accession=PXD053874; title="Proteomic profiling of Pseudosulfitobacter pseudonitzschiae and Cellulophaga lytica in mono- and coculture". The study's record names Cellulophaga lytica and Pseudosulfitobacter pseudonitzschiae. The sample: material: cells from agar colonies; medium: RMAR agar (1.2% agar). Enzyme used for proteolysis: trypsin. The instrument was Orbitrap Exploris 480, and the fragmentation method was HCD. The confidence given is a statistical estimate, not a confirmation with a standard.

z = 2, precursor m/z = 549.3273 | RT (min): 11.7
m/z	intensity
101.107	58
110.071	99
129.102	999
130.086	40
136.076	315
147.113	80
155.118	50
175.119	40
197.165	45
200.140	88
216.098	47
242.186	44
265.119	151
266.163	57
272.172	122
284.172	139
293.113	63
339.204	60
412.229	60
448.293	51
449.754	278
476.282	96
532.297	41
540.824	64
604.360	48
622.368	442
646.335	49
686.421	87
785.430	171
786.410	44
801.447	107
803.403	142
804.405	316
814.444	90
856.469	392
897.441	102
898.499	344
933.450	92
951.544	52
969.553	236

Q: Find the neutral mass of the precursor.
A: 1096.640 Da, calculated as (m/z − 1.00728) × 2.

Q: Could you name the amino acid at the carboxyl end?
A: K = lysine.

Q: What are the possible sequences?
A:
  KLAYPIQHK 0.99

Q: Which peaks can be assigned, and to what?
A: 129.102 = y1-H2O, 622.368 = y5, 856.469 = y7, 136.076 = imm(Y), 969.553 = y8, 785.430 = y6, 284.172 = y2, 110.071 = imm(H), 476.282 = b4, 686.421 = b6, 147.113 = y1, 339.204 = int(PIQ), 412.229 = y3, 101.107 = a1, 266.163 = y2-H2O, 951.544 = b8, 448.293 = a4, 242.186 = b2, 130.086 = y1-NH3

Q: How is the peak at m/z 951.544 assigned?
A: The m/z 951.544 peak is b8, meaning the first 8 residues (KLAYPIQH), charge 1+.